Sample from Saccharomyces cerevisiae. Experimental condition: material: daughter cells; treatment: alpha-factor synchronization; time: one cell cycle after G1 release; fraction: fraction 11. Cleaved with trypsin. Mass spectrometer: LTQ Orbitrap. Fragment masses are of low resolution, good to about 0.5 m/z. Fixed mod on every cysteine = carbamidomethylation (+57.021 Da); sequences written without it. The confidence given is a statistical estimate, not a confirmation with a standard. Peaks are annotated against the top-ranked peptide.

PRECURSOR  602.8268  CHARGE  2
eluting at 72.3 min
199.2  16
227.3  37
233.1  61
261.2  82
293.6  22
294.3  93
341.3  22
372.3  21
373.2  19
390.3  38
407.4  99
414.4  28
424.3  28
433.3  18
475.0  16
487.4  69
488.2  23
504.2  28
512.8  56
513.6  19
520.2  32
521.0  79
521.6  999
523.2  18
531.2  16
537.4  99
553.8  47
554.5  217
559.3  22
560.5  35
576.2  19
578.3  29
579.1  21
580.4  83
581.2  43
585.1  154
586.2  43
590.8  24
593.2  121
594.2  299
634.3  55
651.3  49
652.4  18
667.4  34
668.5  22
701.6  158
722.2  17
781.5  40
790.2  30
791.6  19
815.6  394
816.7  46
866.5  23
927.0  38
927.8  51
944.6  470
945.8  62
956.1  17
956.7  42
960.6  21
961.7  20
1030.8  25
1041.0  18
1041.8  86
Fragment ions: a2 at 233.1; b2 at 261.2; y2 at 294.3; b3-H2O at 372.3; y3 at 407.4; b4 at 504.2; y8(2+) at 521.6; y4-NH3 at 537.4; y4 at 554.5; parent-H2O(2+) at 594.2; b5-NH3 at 634.3; b5 at 651.3; b5 13C at 652.4; y5 at 701.6; y6 at 815.6; y6 13C at 816.7; y7 at 944.6; y8 at 1041.8
Sequences that fit:
* YPENFFILR[Label:13C(6)] [possible]
* YPENFFLLR[Label:13C(6)] [possible]
The sequence fits with Ile and with Leu.